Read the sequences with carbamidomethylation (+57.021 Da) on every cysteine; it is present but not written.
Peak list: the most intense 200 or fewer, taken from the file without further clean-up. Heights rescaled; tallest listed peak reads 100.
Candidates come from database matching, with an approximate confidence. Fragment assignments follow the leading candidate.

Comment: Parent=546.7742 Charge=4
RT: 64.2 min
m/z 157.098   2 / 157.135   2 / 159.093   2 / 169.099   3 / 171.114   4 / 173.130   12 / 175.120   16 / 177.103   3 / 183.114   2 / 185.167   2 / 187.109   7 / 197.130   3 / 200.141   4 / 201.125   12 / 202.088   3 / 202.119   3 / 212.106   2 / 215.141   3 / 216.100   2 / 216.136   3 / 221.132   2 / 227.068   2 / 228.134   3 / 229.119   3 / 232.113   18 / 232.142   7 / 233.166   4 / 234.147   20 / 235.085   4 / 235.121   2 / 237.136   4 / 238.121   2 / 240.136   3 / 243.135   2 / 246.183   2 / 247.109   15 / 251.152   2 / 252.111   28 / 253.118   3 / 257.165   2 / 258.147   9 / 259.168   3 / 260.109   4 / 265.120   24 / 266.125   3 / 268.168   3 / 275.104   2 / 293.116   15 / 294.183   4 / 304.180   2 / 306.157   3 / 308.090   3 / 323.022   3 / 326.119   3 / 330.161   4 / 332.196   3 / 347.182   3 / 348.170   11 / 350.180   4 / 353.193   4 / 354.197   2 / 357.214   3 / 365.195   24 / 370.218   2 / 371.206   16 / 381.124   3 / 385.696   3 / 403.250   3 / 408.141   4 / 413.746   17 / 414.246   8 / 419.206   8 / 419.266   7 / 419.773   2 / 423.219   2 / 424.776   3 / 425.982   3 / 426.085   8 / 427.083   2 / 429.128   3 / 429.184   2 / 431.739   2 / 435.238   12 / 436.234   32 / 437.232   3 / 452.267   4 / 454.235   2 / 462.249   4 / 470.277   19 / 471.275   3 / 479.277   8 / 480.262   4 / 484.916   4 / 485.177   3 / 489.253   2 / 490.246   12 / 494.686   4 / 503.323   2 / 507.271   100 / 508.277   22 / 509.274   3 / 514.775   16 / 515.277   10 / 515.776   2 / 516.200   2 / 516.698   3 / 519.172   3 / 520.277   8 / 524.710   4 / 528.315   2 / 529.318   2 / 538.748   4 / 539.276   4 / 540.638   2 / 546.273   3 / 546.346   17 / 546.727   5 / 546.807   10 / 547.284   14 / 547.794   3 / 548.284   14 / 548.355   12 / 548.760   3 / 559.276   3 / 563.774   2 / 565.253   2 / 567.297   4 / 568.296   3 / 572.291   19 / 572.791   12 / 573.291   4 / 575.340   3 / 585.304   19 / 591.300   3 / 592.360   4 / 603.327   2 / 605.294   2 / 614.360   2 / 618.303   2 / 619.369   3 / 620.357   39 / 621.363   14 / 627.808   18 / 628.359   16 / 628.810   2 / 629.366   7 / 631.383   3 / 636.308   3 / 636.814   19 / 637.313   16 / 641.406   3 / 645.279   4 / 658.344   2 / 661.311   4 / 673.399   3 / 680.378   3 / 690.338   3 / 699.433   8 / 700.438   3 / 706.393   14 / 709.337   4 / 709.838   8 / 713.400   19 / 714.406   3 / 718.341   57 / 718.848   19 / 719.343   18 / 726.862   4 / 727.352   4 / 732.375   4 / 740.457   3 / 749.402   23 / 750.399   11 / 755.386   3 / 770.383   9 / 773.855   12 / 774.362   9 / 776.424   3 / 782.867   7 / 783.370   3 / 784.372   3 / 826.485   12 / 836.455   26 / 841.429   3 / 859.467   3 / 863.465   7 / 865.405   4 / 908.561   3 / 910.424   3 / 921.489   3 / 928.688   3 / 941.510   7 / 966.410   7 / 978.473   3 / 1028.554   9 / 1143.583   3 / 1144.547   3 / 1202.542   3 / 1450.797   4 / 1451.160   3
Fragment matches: 177.103 = y(3)-18^2 | 201.125 = internal-DI-28 | 215.141 = internal-LE-28 | 216.136 = y(2)-18 | 229.119 = internal-DI | 234.147 = y(2) | 235.085 = b(2)-17 | 237.136 = internal-VH | 243.135 = internal-LE | 251.152 = internal-HL | 252.111 = b(2) | 265.120 = internal-EY-28 | 266.125 = internal-EY-28 iso1 | 275.104 = internal-EY-18 | 293.116 = internal-EY | 347.182 = b(3)-18 | 348.170 = b(3)-17 | 353.193 = y(3)-18 | 357.214 = internal-DIK | 365.195 = b(3) | 371.206 = y(3) | 408.141 = internal-YED | 413.746 = y(7)^2 | 414.246 = y(7)^2 iso1 | 419.206 = b(4)-17 | 436.234 = b(4) | 452.267 = y(4)-18 | 470.277 = y(4) | 479.277 = a(5) | 480.262 = internal-KDVH | 490.246 = b(5)-17 | 507.271 = b(5) | 508.277 = b(5) iso1 | 514.775 = y(9)^2 | 515.277 = y(9)^2 iso1 | 515.776 = y(9)^2 iso2 | 563.774 = y(10)-17^2 | 567.297 = y(5)-18 | 568.296 = y(5)-18 iso1 | 572.291 = y(10)^2 | 572.791 = y(10)^2 iso1 | 573.291 = y(10)^2 iso2 | 585.304 = y(5) | 592.360 = a(6) | 603.327 = b(6)-17 | 605.294 = b(16)^3 | 620.357 = b(6) | 621.363 = b(6) iso1 | 627.808 = y(11)-18^2 | 636.814 = y(11)^2 | 637.313 = y(11)^2 iso1 | 709.337 = y(12)-18^2 | 709.838 = y(12)-17^2 | 713.400 = y(6) | 714.406 = y(6) iso1 | 718.341 = y(12)^2 | 718.848 = y(12)^2 iso1 | 732.375 = b(7)-17 | 749.402 = b(7) | 750.399 = b(7) iso1 | 773.855 = y(13)-18^2 | 774.362 = y(13)-18^2 iso1 | 782.867 = y(13)^2 | 783.370 = y(13)^2 iso1 | 826.485 = y(7) | 941.510 = y(8) | 1028.554 = y(9) | 1143.583 = y(10)
Best hit: NHLAALEYEDSDIKDVHSK, probability 0.99
Chemical formula: C94H146N26O34; Monoisotopic mass: 2183.0495 Da; Precursor error: +8.3 ppm; Cleavages seen: 16 of 18; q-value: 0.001; Measured neutral mass: 2183.068 Da; Cleavage: one end was not made by the enzyme; Order not fixed by the main ion series: N1-H2, S18-K19

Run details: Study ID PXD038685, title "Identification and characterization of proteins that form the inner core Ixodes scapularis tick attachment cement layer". Organisms in this study: Ixodes scapularis and Oryctolagus cuniculus. Sample details: extract: urea protein extract, trypsin digest. Digestion of the proteins employed trypsin. The experiment used Q Exactive HF as its mass spectrometer.